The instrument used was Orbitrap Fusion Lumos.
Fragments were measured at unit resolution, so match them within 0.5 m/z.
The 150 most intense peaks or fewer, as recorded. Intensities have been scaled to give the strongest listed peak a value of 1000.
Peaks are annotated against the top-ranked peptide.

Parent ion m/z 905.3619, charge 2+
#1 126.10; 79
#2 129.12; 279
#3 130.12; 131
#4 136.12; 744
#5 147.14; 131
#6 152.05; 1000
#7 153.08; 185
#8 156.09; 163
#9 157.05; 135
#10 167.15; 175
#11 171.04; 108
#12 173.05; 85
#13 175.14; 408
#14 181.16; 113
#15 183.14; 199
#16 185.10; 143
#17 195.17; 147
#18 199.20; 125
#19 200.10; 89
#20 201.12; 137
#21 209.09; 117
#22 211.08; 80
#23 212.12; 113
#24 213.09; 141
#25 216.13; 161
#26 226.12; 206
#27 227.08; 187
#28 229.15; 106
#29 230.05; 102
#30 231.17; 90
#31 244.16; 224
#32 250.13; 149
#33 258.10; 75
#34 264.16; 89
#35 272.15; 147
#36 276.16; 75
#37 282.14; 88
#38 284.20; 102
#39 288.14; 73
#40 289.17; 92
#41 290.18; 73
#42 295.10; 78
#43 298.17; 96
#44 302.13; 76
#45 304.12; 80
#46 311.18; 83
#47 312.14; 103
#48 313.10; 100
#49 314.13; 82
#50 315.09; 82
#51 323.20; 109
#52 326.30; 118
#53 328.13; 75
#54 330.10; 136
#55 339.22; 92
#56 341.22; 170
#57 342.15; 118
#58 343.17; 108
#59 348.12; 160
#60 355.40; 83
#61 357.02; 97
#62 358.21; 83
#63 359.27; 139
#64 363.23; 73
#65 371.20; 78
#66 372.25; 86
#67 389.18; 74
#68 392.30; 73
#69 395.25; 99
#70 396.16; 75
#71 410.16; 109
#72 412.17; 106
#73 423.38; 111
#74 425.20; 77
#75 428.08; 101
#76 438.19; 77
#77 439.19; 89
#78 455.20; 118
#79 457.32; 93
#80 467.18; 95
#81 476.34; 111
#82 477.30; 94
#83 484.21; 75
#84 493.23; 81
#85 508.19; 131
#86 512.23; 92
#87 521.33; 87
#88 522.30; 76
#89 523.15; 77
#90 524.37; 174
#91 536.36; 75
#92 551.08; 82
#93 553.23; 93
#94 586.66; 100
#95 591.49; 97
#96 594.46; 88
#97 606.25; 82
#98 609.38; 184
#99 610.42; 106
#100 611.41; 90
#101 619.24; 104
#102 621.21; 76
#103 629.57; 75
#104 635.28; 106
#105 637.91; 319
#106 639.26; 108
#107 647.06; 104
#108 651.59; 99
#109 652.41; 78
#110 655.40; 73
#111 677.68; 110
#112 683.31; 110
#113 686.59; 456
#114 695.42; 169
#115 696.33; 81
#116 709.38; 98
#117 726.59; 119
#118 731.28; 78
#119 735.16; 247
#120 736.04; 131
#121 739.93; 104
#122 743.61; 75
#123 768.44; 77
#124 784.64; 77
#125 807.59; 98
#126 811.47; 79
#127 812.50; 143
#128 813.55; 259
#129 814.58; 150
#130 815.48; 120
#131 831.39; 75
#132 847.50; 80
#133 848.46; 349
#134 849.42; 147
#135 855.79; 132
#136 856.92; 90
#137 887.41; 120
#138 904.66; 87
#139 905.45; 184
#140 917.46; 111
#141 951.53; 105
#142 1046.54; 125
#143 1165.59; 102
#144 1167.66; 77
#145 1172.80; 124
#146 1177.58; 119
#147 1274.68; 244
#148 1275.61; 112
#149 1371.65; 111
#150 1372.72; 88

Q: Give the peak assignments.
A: [(175.14, "y1+"), (476.34, "y4+"), (848.46, "y7+"), (244.16, "b2+"), (341.22, "b3+"), (438.19, "b4+"), (831.39, "y7-NH3+"), (917.46, "y8-H3PO4+"), (1046.54, "y9-H3PO4+"), (1177.58, "y10-H3PO4+"), (1274.68, "y11-H3PO4+"), (637.91, "y11-H3PO4++"), (1371.65, "y12-H3PO4+"), (226.12, "b2-H2O+"), (323.20, "b3-H2O+"), (216.13, "a2+"), (686.59, "y12-H3PO4++ or y11++"), (849.42, "y7+ 13C")]

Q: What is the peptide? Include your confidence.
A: NEPPPMES[Phospho]PFQGEDR
Certainty: 0.99